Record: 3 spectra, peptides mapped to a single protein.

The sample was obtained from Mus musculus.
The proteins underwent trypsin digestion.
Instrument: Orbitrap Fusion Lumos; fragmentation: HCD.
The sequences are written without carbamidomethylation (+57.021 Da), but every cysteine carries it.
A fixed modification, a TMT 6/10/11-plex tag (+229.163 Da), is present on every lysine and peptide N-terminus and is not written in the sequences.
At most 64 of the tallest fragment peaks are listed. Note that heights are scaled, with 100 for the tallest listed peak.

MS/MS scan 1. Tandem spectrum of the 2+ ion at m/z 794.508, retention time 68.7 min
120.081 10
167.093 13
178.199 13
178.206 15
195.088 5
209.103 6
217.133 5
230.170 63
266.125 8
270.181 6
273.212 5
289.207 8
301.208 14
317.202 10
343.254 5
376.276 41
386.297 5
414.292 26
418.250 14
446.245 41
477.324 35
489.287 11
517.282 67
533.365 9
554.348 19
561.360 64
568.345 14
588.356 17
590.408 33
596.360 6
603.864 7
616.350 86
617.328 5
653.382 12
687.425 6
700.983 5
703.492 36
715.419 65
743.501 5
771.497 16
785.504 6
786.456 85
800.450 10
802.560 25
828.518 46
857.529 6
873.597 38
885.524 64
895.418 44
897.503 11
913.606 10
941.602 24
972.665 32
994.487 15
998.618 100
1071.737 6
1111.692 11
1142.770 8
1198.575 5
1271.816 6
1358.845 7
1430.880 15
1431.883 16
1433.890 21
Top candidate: SEAVVAVLLTK (confidence 0.99)
Peak identities: 230.170 (tag ion), 270.181 (int. AVV), 289.207 (a1), 317.202 (b1), 376.276 (y1), 418.250 (a2), 446.245 (b2), 477.324 (y2), 489.287 (a3), 517.282 (b3), 588.356 (a4), 590.408 (y3), 616.350 (b4), 687.425 (a5), 703.492 (y4), 715.419 (b5), 785.504 (precursor-H2O++), 786.456 (b6), 802.560 (y5), 857.529 (a7), 873.597 (y6), 885.524 (b7), 972.665 (y7), 1071.737 (y8), 1111.692 (b9), 1142.770 (y9), 1271.816 (y10)

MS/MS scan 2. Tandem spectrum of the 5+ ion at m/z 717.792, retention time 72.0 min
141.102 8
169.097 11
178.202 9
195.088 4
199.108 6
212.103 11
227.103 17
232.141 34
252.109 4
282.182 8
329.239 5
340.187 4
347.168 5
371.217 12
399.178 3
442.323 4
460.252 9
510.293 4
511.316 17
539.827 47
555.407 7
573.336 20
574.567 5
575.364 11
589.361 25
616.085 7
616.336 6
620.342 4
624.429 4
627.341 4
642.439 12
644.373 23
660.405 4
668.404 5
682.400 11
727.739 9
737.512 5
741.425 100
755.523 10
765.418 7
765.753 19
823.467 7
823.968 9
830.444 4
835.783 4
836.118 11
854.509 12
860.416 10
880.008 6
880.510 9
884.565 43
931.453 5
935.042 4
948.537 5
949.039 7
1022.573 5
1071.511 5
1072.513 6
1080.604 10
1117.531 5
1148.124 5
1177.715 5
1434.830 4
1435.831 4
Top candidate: VLLSLEHGVWAPNLHFHNPNPEIPALLDGR (confidence 0.99)
Peak identities: 141.102 (int. AP-CO), 169.097 (int. AP), 195.088 (int. HG), 199.108 (int. PE-CO), 212.103 (int. PN), 227.103 (int. PE), 232.141 (y2), 252.109 (int. HN), 282.182 (int. IPA), 329.239 (b1), 340.187 (int. PEI), 347.168 (y3), 371.217 (y7++), 399.178 (int. FHN), 442.323 (b2), 460.252 (y4), 510.293 (int. PALLD), 511.316 (b7++), 539.827 (b8++), 555.407 (b3), 573.336 (y5), 589.361 (b9++), 624.429 (b4-H2O), 627.341 (y6-NH3), 642.439 (b4), 644.373 (y6), 682.400 (b10++), 737.512 (b5-H2O), 741.425 (y7), 755.523 (b5), 765.418 (b18+++), 765.753 (b18+++ isotope), 823.467 (b13++), 823.968 (b13++ isotope), 835.783 (b20+++), 854.509 (y8), 880.008 (b14++), 880.510 (b14++ isotope), 884.565 (b6), 948.537 (b15++), 949.039 (b15++ isotope), 1080.604 (y10), 1177.715 (b9), 1434.830 (b11), 1435.831 (b11 isotope)

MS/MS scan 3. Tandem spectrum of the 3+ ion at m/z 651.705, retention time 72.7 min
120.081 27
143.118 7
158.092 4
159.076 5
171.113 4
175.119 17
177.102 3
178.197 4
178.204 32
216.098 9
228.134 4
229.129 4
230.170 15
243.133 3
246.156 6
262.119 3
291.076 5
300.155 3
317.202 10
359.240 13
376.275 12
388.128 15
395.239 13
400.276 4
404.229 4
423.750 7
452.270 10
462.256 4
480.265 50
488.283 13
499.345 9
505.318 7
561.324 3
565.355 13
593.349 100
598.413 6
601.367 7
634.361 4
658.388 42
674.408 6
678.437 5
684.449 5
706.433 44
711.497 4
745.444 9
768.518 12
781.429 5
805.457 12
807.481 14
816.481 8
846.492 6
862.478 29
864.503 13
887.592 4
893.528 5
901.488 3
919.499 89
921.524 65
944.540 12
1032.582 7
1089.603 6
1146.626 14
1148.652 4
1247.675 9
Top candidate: SYIITGGLGGFGLELAR (confidence 0.99)
Peak identities: 120.081 (immonium F), 143.118 (int. GL-CO), 158.092 (y1-NH3), 159.076 (int. TG), 171.113 (int. GL), 175.119 (y1), 216.098 (int. TGG), 228.134 (int. GGL), 229.129 (y2-NH3), 230.170 (tag ion), 243.133 (int. LE), 246.156 (y2), 262.119 (int. GGF), 300.155 (int. GLE), 317.202 (b1), 359.240 (y3), 452.270 (a2), 462.256 (b2-H2O), 480.265 (b2), 488.283 (y4), 565.355 (a3), 593.349 (b3), 601.367 (y5), 658.388 (y6), 678.437 (a4), 706.433 (b4), 805.457 (y7), 807.481 (b5), 846.492 (b6-H2O), 862.478 (y8), 864.503 (b6), 893.528 (a7), 901.488 (y9-H2O), 919.499 (y9), 921.524 (b7), 1032.582 (y10), 1089.603 (y11), 1146.626 (y12), 1148.652 (b10), 1247.675 (y13)

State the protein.
Fatty acid synthase (Fasn, P19096).